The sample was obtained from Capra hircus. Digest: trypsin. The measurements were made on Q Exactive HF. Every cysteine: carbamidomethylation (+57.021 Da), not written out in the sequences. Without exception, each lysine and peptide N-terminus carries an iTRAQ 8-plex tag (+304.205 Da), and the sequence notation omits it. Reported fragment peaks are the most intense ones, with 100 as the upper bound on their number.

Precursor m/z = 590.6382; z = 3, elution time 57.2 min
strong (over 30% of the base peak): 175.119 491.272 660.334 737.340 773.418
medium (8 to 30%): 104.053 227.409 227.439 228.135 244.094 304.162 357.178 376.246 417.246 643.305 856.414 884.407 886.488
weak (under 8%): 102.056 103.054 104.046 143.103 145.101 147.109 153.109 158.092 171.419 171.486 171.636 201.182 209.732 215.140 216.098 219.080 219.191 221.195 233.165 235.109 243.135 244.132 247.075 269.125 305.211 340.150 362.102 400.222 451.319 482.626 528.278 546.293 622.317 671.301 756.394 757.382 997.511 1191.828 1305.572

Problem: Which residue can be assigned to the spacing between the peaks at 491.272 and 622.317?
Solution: They sit 131.045 apart, and that matches methionine (M) (residue mass 131.040).

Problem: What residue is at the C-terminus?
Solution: Residue: arginine (R).

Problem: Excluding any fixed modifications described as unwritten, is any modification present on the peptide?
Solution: No, none to report.

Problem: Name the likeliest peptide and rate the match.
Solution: ADMDFLLNELER
Confidence: almost certain, 99%

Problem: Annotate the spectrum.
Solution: immonium E at 102.06 | immonium M at 104.05 | y1-NH3 at 158.09 | y1 at 175.12 | int(EL-CO) at 215.14 | int(NE-CO) at 216.10 | int(DM-CO) at 219.08 | int(LN) at 228.14 | int(EL) at 243.14 | int(NE) at 244.09 | int(DM) at 247.08 | y2 at 304.16 | intact tag at 305.21 | int(LNE) at 357.18 | int(DMD) at 362.10 | b1 at 376.25 | y3-NH3 at 400.22 | y3 at 417.25 | b2 at 491.27 | y4-H2O at 528.28 | y4 at 546.29 | b3 at 622.32 | y5-NH3 at 643.31 | y5 at 660.33 | b4 at 737.34 | y6-NH3 at 756.39 | y6 at 773.42 | a5 at 856.41 | b5 at 884.41 | y7 at 886.49 | b6 at 997.51

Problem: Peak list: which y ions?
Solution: y1, y2, y3, y4, y5, y6 and y7.

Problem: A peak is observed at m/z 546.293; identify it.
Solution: m/z 546.293 is due to y4, that is, the last 4 residues (ELER), charge 1+.

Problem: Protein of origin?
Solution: Cysteine sulfinic acid decarboxylase (CSAD, A0A452G6X6), residues 477 to 488.